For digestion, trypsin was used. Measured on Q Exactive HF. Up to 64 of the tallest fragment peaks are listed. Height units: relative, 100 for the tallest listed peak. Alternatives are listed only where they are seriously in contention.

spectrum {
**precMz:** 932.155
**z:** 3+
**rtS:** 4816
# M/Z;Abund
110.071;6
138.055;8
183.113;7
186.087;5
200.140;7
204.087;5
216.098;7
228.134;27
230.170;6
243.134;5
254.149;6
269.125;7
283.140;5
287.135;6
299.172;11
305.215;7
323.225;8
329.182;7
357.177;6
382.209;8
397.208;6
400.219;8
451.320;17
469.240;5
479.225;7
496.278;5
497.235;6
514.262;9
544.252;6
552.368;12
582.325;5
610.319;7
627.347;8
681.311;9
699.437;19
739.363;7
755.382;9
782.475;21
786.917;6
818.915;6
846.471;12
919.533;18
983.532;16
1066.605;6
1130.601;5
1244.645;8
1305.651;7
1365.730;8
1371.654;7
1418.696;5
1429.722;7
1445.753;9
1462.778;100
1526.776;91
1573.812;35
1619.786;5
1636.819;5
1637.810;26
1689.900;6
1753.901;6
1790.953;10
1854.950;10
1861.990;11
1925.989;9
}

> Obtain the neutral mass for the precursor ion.
Subtract 1.00728 from the m/z and multiply the result by 3: 2793.443 Da.

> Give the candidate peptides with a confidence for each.
LNATNIELATVQPGQNFHM[+15.9949]FTK[+304.2071] (confidence 99%)

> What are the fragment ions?
110.071 [Imm-H] | 186.087 [int(NA)] | 200.140 [a2] | 216.098 [int(TN)] | 228.134 [b2] | 243.134 [int(IE)] | 269.125 [int(NAT-H2O)] | 283.140 [int(QPG)] | 287.135 [int(NAT)] | 299.172 [b3] | 305.215 [tag ion] | 329.182 [int(TNI)] | 357.177 [int(NIE)] | 382.209 [b4-H2O] | 400.219 [b4] | 451.320 [y1] | 497.235 [b5-NH3] | 514.262 [b5] | 544.252 [int(PGQNF)] | 552.368 [y2] | 610.319 [b6-NH3] | 627.347 [b6] | 681.311 [int(PGQNFH)] | 699.437 [y3] | 739.363 [b7-NH3] | 755.382 [y10-NH3^2+] | 782.475 [y4-CH4SO] | 818.915 [y11-H2O^2+] | 846.471 [y4] | 919.533 [y5-CH4SO] | 983.532 [y5] | 1066.605 [y6-CH4SO] | 1130.601 [y6] | 1244.645 [y7] | 1365.730 [b13] | 1429.722 [y9] | 1462.778 [y10-CH4SO] | 1526.776 [y10] | 1636.819 [y11-H2O] | 1637.810 [y11-NH3] | 1689.900 [y12-CH4SO] | 1753.901 [y12] | 1790.953 [y13-CH4SO] | 1854.950 [y13] | 1861.990 [y14-CH4SO] | 1925.989 [y14]

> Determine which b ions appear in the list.
b2, b3, b4, b5, b6 and b13.

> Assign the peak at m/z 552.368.
m/z 552.368 is assigned as y2, that is, the last 2 residues (TK), charge 1+.

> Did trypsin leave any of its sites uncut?
No missed sites.

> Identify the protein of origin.
Proteasome subunit alpha type-5 (Psma5, P34064), residues 210 to 231.